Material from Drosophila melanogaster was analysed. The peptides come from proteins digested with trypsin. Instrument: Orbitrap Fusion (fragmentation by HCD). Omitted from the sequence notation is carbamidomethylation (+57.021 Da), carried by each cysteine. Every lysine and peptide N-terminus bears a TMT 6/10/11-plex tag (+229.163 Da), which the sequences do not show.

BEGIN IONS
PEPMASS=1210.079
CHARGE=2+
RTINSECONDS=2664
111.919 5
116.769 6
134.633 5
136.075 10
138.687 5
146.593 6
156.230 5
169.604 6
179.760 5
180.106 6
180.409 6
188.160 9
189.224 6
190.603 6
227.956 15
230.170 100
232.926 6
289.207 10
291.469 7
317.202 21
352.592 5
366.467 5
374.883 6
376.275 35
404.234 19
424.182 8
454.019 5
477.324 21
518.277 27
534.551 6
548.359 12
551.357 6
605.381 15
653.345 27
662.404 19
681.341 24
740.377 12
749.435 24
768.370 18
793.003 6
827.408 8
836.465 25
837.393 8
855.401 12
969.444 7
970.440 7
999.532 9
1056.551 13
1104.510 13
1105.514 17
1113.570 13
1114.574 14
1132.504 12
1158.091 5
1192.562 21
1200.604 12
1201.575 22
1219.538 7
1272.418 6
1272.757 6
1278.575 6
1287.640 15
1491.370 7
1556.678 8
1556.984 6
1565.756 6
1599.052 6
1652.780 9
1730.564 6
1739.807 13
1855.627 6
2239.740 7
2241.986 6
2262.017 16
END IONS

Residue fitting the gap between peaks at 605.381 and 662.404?
Gap: 57.023 | Match: glycine (G) | Residue mass: 57.021

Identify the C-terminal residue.
K, that is, lysine.

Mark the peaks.
376.28: y1; 477.32: y2; 548.36: y3; 605.38: y4; 662.40: y5; 749.44: y6; 836.47: y7; 999.53: y8; 1056.55: y9; 1113.57: y10; 1200.60: y11; 1287.64: y12; 317.20: b1; 404.23: b2; 518.28: b4; 681.34: b5; 768.37: b6; 855.40: b7; 969.44: b9; 1132.50: b10; 1219.54: b11; 837.39: b7-H2O; 289.21: a1; 653.35: a5; 740.38: a6; 827.41: a7; 1104.51: a10; 136.08: imm(Y); 230.17: cleaved tag; 970.44: b9 iso1; 1105.51: a10 iso1; 1114.57: y10 iso1

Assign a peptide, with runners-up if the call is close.
SSGGYSSGGYSSGGYSSGGATK (99%)

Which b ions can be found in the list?
b1, b2, b4, b5, b6, b7, b9, b10 and b11.